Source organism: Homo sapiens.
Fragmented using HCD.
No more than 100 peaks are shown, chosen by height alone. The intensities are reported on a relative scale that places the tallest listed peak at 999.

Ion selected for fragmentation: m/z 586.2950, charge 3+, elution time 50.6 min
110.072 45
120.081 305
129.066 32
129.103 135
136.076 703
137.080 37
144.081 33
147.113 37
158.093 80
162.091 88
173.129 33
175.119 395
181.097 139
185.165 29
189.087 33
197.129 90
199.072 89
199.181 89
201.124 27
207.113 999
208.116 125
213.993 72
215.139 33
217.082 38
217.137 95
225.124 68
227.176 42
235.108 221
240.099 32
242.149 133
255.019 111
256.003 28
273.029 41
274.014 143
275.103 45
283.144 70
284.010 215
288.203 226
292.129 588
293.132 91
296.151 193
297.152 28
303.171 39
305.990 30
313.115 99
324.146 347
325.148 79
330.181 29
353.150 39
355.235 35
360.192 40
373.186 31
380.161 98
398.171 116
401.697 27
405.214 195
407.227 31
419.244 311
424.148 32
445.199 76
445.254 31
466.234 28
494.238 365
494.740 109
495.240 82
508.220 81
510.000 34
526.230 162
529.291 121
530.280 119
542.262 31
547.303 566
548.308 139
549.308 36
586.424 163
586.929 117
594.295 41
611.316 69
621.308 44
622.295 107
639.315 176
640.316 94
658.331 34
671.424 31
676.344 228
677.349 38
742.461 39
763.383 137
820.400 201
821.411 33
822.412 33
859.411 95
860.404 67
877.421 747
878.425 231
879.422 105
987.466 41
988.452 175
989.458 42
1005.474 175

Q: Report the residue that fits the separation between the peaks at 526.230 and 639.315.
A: The difference is 113.085, which corresponds to leucine or isoleucine (L/I), residue mass 113.084.

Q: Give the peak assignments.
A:
mz,ion
120.081,Imm-F
136.076,Imm-Y
137.080,Imm-Y iso1
158.093,y1-NH3
175.119,y1
189.087,internal SE-CO
199.072,internal SE-H2O
199.181,internal LL-CO
207.113,a2
208.116,a2 iso1
217.082,internal SE
227.176,internal LL
235.108,b2
242.149,internal QL
288.203,y2
292.129,internal YQ
293.132,internal YQ iso1
355.235,internal QLL
373.186,y6-H2O(2+)
380.161,b3-H2O
398.171,b3
401.697,y7-H2O(2+)
405.214,internal YQL
419.244,y3
494.238,y9-H2O(2+)
494.740,y9-H2O(2+) iso1
495.240,y9-H2O(2+) iso2
508.220,b4-H2O
526.230,b4
529.291,y4-H2O
530.280,y4-NH3
547.303,y4
548.308,y4 iso1
549.308,y4 iso2
611.316,a5
621.308,b5-H2O
639.315,b5
640.316,b5 iso1
658.331,y5-H2O
676.344,y5
677.349,y5 iso1
763.383,y6
820.400,y7
859.411,y8-H2O
877.421,y8
878.425,y8 iso1
879.422,y8 iso2
987.466,y9-H2O
988.452,y9-NH3
989.458,y9-NH3 iso1
1005.474,y9

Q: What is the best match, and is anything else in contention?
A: {"SFYQLLQGGSEQMLR": "very strong, 99%"}

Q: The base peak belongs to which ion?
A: mz=207.113; ion=a2; description=the first 2 residues (SF), charge 1+, minus CO

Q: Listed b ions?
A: b2, b3, b4 and b5.

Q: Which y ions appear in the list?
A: y1, y2, y3, y4, y5, y6, y7, y8 and y9.

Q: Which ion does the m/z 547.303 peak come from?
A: The ion observed at m/z 547.303 is y4. It represents the last 4 residues (QMLR), charge 1+.